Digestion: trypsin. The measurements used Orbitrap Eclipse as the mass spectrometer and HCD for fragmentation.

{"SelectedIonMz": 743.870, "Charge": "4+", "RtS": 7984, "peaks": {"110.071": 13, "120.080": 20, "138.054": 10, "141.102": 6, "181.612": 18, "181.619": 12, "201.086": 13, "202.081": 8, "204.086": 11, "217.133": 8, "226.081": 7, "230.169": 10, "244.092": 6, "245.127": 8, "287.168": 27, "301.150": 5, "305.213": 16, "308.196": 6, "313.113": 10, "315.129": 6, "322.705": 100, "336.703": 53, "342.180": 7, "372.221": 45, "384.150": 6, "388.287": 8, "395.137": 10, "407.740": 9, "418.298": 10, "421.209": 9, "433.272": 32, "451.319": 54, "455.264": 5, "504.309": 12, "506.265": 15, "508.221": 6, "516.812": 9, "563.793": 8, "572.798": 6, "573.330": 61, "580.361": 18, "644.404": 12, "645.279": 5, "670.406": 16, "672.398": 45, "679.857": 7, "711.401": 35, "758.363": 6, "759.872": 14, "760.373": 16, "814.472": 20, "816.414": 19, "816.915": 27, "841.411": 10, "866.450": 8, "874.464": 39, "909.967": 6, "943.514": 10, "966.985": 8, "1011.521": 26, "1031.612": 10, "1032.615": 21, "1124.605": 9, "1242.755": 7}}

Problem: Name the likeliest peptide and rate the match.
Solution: [TMTpro]-QAS[Phospho]VAAENSVIC[Carbamidomethyl]SFLHYMEK[TMTpro]
Confidence: 99%
Other possibilities: n/a

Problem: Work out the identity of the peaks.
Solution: 573.33 is b3-H3PO4 | 451.32 is y1 | 672.40 is b4-H3PO4 | 874.46 is y4 | 711.40 is y3 | 433.27 is b1 | 816.92 is y10++ 13C | 1011.52 is y5 | 814.47 is b6-H3PO4 | 120.08 is F immonium | 816.41 is y10++ | 580.36 is y2 | 305.21 is tag ion | 760.37 is y9++ 13C | 506.27 is y5++ | 759.87 is y9++ | 201.09 is internal-AE | 110.07 is H immonium | 504.31 is b2 | 841.41 is b5 | 395.14 is internal-C[Carbamidomethyl]SF | 943.51 is b7-H3PO4 | 1124.61 is y6 | 202.08 is internal-NS | 679.86 is y8++ | 226.08 is internal-EN-H2O | 244.09 is internal-EN | 315.13 is internal-AEN | 508.22 is internal-IC[Carbamidomethyl]SF | 301.15 is internal-NSV